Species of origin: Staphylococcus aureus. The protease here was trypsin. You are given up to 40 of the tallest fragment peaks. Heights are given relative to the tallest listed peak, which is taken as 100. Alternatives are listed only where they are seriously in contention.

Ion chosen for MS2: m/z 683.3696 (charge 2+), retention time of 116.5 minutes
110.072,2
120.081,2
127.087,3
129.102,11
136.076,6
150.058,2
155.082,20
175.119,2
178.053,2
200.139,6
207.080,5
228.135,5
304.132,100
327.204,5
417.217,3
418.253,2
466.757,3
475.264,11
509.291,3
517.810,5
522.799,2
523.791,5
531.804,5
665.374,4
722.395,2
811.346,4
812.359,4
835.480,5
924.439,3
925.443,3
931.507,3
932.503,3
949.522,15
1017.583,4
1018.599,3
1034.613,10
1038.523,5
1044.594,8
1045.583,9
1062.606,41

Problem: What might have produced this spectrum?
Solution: LGKHTQGLNIPGM (99%)

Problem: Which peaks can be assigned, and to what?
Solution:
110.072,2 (imm H)
120.081,2 (unknown)
127.087,3 (int PG-CO)
129.102,11 (unknown)
136.076,6 (unknown)
150.058,2 (y1)
155.082,20 (int PG)
175.119,2 (unknown)
178.053,2 (unknown)
200.139,6 (int LN-CO)
207.080,5 (y2)
228.135,5 (int LN)
304.132,100 (y3)
327.204,5 (unknown)
417.217,3 (y4)
418.253,2 (b4-H2O)
466.757,3 (unknown)
475.264,11 (b9^2+)
509.291,3 (unknown)
517.810,5 (unknown)
522.799,2 (b10-H2O^2+)
523.791,5 (unknown)
531.804,5 (b10^2+)
665.374,4 (b6)
722.395,2 (b7)
811.346,4 (unknown)
812.359,4 (unknown)
835.480,5 (b8)
924.439,3 (unknown)
925.443,3 (unknown)
931.507,3 (b9-H2O)
932.503,3 (b9-NH3)
949.522,15 (b9)
1017.583,4 (unknown)
1018.599,3 (unknown)
1034.613,10 (a10)
1038.523,5 (unknown)
1044.594,8 (b10-H2O)
1045.583,9 (b10-NH3)
1062.606,41 (b10)

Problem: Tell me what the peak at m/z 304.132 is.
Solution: That peak, m/z 304.132, is y3: the last 3 residues (PGM), charge 1+.

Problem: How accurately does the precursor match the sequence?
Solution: The calculated m/z comes out at 683.3690, for an error of +0.9 ppm.

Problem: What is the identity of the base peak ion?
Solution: The signal at m/z 304.132 corresponds to y3, namely the last 3 residues (PGM), charge 1+.